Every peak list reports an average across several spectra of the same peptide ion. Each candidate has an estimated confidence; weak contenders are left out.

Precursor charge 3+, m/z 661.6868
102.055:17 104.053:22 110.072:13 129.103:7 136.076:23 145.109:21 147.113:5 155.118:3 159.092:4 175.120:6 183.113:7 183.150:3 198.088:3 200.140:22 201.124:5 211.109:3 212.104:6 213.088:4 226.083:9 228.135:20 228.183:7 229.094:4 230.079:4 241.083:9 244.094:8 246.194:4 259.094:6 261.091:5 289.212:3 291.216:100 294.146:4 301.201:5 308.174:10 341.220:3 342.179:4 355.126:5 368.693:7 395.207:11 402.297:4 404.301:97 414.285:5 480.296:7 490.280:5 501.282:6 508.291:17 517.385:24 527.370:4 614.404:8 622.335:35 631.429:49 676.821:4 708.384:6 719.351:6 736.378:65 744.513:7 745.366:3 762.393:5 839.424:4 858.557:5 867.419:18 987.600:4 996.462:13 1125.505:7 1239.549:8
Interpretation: [+144.1021]-YSLNNMEENINILK[+144.1021] [99%]
Monoisotopic mass: 1982.0386 Da | Residues the ladder does not order: none
Labelled peaks:
102.055 17 imm. E
104.053 22 imm. M
110.072 13 n/a
129.103 7 n/a
136.076 23 imm. Y
145.109 21 tag ion
147.113 5 n/a
155.118 3 n/a
159.092 4 n/a
175.120 6 n/a
183.113 7 internal SL-H2O
183.150 3 n/a
198.088 3 n/a
200.140 22 internal LN-CO
201.124 5 internal SL
211.109 3 n/a
212.104 6 n/a
213.088 4 n/a
226.083 9 internal EN-H2O
228.135 20 internal LN
228.183 7 n/a
229.094 4 internal NN
230.079 4 n/a
241.083 9 internal EE-H2O
244.094 8 internal EN
246.194 4 n/a
259.094 6 internal EE
261.091 5 internal ME
289.212 3 n/a
291.216 100 y1+
294.146 4 n/a
301.201 5 n/a
308.174 10 b1+
341.220 3 internal INI
342.179 4 internal LNN
355.126 5 n/a
368.693 7 n/a
395.207 11 b2+
402.297 4 n/a
404.301 97 y2+
414.285 5 n/a
480.296 7 a3+
490.280 5 b3-H2O+
501.282 6 n/a
508.291 17 b3+
517.385 24 y3+
527.370 4 n/a
614.404 8 y4-NH3+
622.335 35 b4+
631.429 49 y4+
676.821 4 n/a
708.384 6 a5+
719.351 6 b5-NH3+
736.378 65 b5+
744.513 7 y5+
745.366 3 n/a
762.393 5 n/a
839.424 4 a6+
858.557 5 y6+
867.419 18 b6+
987.600 4 y7+
996.462 13 b7+
1125.505 7 b8+
1239.549 8 b9+

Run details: The sample is from Plasmodium falciparum. Ions fragmented via HCD.